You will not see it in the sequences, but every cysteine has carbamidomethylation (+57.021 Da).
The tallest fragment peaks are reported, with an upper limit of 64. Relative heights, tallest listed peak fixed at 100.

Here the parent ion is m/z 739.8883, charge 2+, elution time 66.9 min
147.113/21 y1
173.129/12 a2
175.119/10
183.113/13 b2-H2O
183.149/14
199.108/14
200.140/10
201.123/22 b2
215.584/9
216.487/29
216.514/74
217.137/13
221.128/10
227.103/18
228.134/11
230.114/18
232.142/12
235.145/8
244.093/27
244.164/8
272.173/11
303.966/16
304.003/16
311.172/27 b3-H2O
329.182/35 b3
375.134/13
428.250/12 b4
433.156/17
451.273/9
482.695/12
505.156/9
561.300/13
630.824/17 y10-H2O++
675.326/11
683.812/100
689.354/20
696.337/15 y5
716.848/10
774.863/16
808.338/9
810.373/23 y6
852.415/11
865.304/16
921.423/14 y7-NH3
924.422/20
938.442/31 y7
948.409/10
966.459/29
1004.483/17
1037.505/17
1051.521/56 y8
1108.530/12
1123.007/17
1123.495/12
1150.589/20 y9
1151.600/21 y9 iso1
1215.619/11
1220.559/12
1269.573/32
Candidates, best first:
  VTQVIQNFCLEK (prob. 99%)
Modifications: only the fixed ones
Formula: C65H107N17O20S
Calculated monoisotopic mass: 1477.7599 Da
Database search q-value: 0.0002
Organism: Bos taurus
Residues whose order the peaks leave open: V1-T2, F8-E11

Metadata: Species of origin: Bos taurus. Sample details: material: hypothalamic arcuate nucleus. Digestion of the proteins employed trypsin. Instrument = Q Exactive HF; fragmentation = HCD.